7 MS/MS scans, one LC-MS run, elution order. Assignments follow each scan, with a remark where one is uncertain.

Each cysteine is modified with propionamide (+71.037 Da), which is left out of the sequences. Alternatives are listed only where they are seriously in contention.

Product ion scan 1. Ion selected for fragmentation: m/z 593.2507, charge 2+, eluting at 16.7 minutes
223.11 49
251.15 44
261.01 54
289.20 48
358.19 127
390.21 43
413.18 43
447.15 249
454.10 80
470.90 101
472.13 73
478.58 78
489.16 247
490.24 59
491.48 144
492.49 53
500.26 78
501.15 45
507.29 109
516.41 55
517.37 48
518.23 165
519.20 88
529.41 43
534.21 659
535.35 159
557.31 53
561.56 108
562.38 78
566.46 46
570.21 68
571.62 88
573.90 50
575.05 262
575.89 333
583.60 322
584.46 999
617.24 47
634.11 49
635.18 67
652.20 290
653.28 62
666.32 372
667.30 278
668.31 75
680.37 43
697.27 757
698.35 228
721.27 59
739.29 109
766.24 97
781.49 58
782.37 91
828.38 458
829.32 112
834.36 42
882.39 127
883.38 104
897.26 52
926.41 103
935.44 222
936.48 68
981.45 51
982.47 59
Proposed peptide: unknown

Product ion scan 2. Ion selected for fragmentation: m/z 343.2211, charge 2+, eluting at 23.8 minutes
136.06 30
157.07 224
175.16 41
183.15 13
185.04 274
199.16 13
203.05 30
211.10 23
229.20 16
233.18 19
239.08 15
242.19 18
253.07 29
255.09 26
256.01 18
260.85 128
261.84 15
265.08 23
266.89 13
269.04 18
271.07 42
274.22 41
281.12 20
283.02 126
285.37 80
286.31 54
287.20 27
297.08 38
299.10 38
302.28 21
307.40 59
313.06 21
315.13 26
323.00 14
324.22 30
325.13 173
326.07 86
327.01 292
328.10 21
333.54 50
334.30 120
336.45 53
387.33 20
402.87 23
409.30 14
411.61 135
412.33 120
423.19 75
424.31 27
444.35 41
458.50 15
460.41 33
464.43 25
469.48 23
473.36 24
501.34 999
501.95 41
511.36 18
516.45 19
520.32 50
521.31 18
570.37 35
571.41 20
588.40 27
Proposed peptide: ALGGIVR [0.85]
Theoretical neutral mass: 684.4283 Da
Precursor error: -0.9 ppm
Explained intensity: 45%
Bond coverage: 4 of 6
Fragment ions:
136.06 30 ?
157.07 224 a2 or y1-H2O
175.16 41 y1
183.15 13 ?
185.04 274 b2
199.16 13 ?
203.05 30 ?
211.10 23 ?
229.20 16 ?
233.18 19 ?
239.08 15 ?
242.19 18 ?
253.07 29 ?
255.09 26 ?
256.01 18 ?
260.85 128 ?
261.84 15 ?
265.08 23 ?
266.89 13 ?
269.04 18 ?
271.07 42 ?
274.22 41 y2
281.12 20 b4-H2O
283.02 126 ?
285.37 80 ?
286.31 54 ?
287.20 27 ?
297.08 38 ?
299.10 38 ?
302.28 21 ?
307.40 59 ?
313.06 21 ?
315.13 26 ?
323.00 14 ?
324.22 30 ?
325.13 173 ?
326.07 86 ?
327.01 292 ?
328.10 21 ?
333.54 50 ?
334.30 120 prec-H2O++
336.45 53 ?
387.33 20 ?
402.87 23 ?
409.30 14 ?
411.61 135 ?
412.33 120 b5
423.19 75 ?
424.31 27 ?
444.35 41 y4
458.50 15 ?
460.41 33 ?
464.43 25 ?
469.48 23 ?
473.36 24 ?
501.34 999 y5
501.95 41 ?
511.36 18 ?
516.45 19 ?
520.32 50 ?
521.31 18 ?
570.37 35 ?
571.41 20 ?
588.40 27 ?

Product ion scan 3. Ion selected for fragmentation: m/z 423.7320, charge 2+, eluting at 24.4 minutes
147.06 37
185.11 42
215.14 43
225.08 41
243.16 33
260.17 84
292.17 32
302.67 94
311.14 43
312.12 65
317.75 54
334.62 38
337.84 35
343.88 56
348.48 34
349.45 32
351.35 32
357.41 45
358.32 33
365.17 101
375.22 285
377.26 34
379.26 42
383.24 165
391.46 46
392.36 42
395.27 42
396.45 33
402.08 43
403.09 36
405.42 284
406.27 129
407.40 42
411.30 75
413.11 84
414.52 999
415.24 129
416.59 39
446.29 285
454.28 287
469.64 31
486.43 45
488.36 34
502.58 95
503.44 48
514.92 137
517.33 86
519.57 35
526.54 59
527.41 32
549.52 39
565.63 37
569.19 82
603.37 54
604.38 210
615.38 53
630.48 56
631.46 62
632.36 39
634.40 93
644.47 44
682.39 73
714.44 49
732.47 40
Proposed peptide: EISAADIK [0.95]
Theoretical neutral mass: 845.4494 Da
Precursor error: -0.0 ppm
Explained intensity: 50%
Bond coverage: 6 of 7
Fragment ions:
147.06 37 y1
185.11 42 ?
215.14 43 a2
225.08 41 b2-H2O
243.16 33 ?
260.17 84 y2
292.17 32 ?
302.67 94 y6++
311.14 43 ?
312.12 65 b3-H2O
317.75 54 ?
334.62 38 ?
337.84 35 ?
343.88 56 ?
348.48 34 ?
349.45 32 ?
351.35 32 ?
357.41 45 ?
358.32 33 ?
365.17 101 ?
375.22 285 y3
377.26 34 ?
379.26 42 ?
383.24 165 b4-H2O
391.46 46 ?
392.36 42 ?
395.27 42 ?
396.45 33 ?
402.08 43 ?
403.09 36 ?
405.42 284 ?
406.27 129 ?
407.40 42 ?
411.30 75 ?
413.11 84 ?
414.52 999 prec-H2O++
415.24 129 ?
416.59 39 ?
446.29 285 y4
454.28 287 b5-H2O
469.64 31 ?
486.43 45 ?
488.36 34 ?
502.58 95 ?
503.44 48 ?
514.92 137 ?
517.33 86 y5
519.57 35 ?
526.54 59 ?
527.41 32 ?
549.52 39 ?
565.63 37 ?
569.19 82 b6-H2O
603.37 54 ?
604.38 210 y6
615.38 53 ?
630.48 56 ?
631.46 62 ?
632.36 39 ?
634.40 93 ?
644.47 44 ?
682.39 73 b7-H2O
714.44 49 ?
732.47 40 ?

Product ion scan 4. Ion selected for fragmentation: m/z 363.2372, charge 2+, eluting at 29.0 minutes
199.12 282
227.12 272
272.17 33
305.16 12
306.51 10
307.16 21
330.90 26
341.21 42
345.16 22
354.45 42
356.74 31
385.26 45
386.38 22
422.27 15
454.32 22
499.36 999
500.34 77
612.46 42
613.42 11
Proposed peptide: GAIVLPR [0.40]
Fragment ions:
199.12 282 ?
227.12 272 ?
272.17 33 y2
305.16 12 ?
306.51 10 ?
307.16 21 ?
330.90 26 ?
341.21 42 b4
345.16 22 ?
354.45 42 prec-H2O++
356.74 31 ?
385.26 45 y3
386.38 22 ?
422.27 15 ?
454.32 22 b5
499.36 999 ?
500.34 77 ?
612.46 42 ?
613.42 11 ?

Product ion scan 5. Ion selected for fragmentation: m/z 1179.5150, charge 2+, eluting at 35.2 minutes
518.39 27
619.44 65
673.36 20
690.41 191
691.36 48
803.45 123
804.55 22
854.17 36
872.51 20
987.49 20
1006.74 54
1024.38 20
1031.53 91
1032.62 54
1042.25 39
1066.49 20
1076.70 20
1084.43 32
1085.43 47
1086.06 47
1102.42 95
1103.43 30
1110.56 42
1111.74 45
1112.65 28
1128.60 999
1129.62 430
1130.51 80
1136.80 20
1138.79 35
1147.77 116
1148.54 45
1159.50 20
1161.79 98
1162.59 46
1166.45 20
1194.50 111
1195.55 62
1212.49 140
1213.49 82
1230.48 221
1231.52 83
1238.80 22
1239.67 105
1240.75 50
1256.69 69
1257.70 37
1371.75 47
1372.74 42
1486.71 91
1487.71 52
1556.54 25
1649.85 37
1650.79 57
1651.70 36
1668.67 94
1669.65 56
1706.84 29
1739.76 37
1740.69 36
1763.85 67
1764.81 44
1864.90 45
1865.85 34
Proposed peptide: no reliable match

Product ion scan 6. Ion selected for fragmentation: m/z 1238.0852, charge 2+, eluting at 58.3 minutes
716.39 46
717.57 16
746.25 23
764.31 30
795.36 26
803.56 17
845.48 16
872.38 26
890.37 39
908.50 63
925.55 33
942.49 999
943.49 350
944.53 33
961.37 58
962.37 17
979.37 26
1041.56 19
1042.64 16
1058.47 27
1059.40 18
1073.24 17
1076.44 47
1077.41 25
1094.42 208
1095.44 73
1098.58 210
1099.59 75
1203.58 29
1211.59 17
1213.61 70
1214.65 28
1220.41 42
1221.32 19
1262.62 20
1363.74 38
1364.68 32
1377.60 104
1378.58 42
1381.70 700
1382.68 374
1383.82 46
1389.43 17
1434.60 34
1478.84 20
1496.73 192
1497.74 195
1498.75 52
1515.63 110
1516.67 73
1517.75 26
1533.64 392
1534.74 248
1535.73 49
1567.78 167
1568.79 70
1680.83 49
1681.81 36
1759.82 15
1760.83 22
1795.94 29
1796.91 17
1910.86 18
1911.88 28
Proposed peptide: not identified

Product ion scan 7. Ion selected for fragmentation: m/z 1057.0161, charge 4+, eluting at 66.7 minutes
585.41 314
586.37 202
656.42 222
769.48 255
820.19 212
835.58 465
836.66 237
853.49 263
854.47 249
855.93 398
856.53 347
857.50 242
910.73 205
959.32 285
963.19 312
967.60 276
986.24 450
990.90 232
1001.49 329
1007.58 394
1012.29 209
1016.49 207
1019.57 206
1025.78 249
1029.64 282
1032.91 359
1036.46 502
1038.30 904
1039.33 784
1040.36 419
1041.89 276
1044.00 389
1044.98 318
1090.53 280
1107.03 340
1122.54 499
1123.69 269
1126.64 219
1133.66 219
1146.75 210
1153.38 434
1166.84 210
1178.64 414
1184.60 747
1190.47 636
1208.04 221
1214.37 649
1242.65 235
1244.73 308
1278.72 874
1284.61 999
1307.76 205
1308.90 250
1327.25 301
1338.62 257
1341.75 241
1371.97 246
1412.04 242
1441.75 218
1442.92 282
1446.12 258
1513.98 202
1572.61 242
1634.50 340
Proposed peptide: no reliable match

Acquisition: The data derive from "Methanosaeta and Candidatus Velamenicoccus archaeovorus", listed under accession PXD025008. Metaproteomics of a methanogenic limonene-degrading enrichment culture containing Methanosaeta and the Omnitrophica (OP3) epibiont Candidatus Velamenicoccus archaeovorus, to study its predatory metabolism. Two replicate cultures were split by differential centrifugation into three cell fractions (10kS cells, 100S aggregates, 100S cells), each separated by SDS-PAGE into 10 gel slices. Recorded for this sample: run type: fraction series; organism: Methanosaeta and Candidatus Velamenicoccus archaeovorus (enrichment culture); material: cells; medium: methanogenic medium with limonene as carbon source; extract: 10 000 S pellet (10kS cells); fraction: gel slice 02. Proteolysis: trypsin. Setup: LTQ Orbitrap Velos, CID. The fragment scans are low resolution (about ±0.5 m/z).